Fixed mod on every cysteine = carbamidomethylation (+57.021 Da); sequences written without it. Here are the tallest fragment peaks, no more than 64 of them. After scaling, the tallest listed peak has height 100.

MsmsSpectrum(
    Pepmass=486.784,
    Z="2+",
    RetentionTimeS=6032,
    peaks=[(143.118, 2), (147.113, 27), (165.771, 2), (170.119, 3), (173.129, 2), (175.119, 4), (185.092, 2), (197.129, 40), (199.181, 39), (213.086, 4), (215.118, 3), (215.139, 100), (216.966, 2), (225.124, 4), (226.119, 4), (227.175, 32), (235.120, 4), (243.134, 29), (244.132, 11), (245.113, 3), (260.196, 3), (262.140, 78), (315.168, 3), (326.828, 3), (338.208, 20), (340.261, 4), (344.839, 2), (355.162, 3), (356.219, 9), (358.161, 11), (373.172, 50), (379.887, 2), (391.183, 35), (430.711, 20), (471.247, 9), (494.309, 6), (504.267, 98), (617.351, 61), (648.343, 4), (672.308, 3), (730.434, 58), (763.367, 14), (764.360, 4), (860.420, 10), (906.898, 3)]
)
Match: EILLLEDK
P(correct): 99%
Other possibilities: none found
Mods: none
Backbone bonds with an ion: 6 of 7
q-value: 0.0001
Source protein: tRNA 2-selenouridine synthase (selU, Q6MK43)
Location: 203-210
Stretches of unproven order: E1-I2
Annotation: 147.113 is y1 | 262.140 is y2 | 391.183 is y3 | 504.267 is y4 | 617.351 is y5 | 730.434 is y6 | 243.134 is b2 | 356.219 is b3 | 244.132 is y2-18 | 245.113 is y2-17 | 373.172 is y3-18 | 225.124 is b2-18 | 338.208 is b3-18 | 215.139 is a2 | 199.181 is internal IL-28 | 227.175 is internal IL | 340.261 is internal ILL | 358.161 is internal LED | 471.247 is internal LLED

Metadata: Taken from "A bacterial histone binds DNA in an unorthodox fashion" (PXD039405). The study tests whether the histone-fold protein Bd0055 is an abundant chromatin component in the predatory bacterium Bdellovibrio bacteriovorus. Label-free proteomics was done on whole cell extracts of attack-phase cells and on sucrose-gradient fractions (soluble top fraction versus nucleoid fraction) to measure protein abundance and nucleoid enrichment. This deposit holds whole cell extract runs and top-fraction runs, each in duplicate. Recorded for this sample: organism: Bdellovibrio bacteriovorus; material: cells; extract: whole cell extract; method: Q Exactive, HCD, 120 min gradient. Proteins were subjected to digestion with trypsin. Method used for fragmentation: HCD.